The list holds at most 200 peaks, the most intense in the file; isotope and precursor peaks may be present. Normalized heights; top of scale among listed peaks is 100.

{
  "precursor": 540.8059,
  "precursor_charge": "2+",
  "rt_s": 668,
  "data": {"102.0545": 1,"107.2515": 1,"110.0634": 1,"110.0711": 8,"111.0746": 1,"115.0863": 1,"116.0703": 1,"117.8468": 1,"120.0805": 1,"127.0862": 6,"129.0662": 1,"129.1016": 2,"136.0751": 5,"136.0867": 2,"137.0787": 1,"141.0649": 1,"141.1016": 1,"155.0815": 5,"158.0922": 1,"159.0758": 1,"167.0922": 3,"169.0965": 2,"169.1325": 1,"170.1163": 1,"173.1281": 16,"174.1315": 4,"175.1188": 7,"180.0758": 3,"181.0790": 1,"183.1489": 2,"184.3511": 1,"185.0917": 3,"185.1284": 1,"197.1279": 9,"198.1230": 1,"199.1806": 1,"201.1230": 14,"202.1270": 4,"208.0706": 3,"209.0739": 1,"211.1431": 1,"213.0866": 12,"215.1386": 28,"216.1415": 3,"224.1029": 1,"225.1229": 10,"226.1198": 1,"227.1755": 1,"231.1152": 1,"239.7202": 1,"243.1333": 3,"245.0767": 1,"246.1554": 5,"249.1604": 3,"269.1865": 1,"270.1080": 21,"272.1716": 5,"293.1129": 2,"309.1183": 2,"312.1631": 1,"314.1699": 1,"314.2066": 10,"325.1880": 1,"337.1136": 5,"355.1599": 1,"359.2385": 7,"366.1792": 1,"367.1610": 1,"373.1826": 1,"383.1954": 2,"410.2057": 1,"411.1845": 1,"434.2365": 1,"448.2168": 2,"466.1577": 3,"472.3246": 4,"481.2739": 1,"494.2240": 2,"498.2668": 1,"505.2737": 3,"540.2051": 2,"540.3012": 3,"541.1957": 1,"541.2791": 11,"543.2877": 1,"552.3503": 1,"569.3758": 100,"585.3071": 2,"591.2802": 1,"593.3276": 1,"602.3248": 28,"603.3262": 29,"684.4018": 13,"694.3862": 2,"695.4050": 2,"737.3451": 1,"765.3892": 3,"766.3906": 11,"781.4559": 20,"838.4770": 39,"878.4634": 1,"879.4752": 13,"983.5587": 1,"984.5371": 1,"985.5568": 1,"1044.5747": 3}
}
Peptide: ELGPDPLLAR
Probability: 0.99
Mods: none | Chemical formula: C48H81N13O15 | Error: -0.2 ppm | Cleavages seen: 8 of 9 | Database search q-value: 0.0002
Fragment ions: 175.1188 is y1 +R; 246.1554 is y2 +A; 359.2385 is y3 +L; 472.3246 is y4 +L; 569.3758 is y5 +P; 684.4018 is y6 +D; 781.4559 is y7 +P; 838.4770 is y8 +G; 243.1333 is b2 +EL; 158.0922 is y1-17; 552.3503 is y5-17; 225.1229 is b2-18; 494.2240 is b5-18; 591.2802 is b6-18; 102.0545 is a1; 215.1386 is a2; 127.0862 is int GP-28; 155.0815 is int GP; 183.1489 is int PL-28; 185.0917 is int PD-28; 185.1284 is int LA; 199.1806 is int LL-28; 211.1431 is int PL; 213.0866 is int PD; 227.1755 is int LL; 270.1080 is int GPD; 367.1610 is int GPDP; 216.1415 is a2 iso1

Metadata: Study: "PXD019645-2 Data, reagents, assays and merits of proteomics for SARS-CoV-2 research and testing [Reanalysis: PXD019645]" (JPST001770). Protease for the digest: trypsin. Spectra were acquired on Orbitrap Fusion Lumos.